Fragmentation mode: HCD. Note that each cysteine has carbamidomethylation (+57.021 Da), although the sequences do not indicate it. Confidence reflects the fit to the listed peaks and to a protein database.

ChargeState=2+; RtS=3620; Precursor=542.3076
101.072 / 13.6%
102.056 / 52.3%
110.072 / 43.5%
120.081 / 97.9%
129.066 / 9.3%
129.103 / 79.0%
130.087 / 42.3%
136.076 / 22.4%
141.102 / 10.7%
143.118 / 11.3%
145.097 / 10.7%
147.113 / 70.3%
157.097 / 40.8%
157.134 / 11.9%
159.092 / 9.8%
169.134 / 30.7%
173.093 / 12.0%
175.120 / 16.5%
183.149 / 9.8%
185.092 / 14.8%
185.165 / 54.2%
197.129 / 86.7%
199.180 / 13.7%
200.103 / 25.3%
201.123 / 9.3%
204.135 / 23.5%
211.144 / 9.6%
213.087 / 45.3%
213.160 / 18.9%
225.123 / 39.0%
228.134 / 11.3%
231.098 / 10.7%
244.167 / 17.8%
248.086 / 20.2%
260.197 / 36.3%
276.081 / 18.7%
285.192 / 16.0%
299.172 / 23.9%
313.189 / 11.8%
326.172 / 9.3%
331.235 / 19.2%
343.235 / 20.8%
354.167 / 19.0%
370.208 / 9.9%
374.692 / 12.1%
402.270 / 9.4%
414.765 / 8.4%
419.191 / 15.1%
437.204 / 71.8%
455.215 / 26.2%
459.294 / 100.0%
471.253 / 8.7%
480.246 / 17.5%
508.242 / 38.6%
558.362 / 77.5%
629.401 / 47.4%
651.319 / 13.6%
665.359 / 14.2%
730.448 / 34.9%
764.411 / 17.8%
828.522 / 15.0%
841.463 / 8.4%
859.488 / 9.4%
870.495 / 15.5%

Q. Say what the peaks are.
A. 147.113 -> y1 +K, 260.197 -> y2 +I, 331.235 -> y3 +A, 402.270 -> y4 +A, 459.294 -> y5 +G, 558.362 -> y6 +V, 629.401 -> y7 +A, 730.448 -> y8 +T, 859.488 -> y9 +E, 225.123 -> b2 +(pyro)-QL, 354.167 -> b3 +E, 455.215 -> b4 +T, 129.103 -> y1-H2O, 130.087 -> y1-NH3, 437.204 -> b4-H2O, 508.242 -> b5-H2O, 197.129 -> a2, 326.172 -> a3, 129.066 -> int. GA, 145.097 -> int. TA-CO, 157.097 -> int. VG, 173.093 -> int. TA, 200.103 -> int. GAA, 213.087 -> int. ET-H2O, 228.134 -> int. AVG, 231.098 -> int. ET, 299.172 -> int. AVGA, 313.189 -> int. GAAI, 101.072 -> imm Q, 102.056 -> imm E

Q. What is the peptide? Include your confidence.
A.
1) (pyro)-QLETAVGAAIK (almost certain)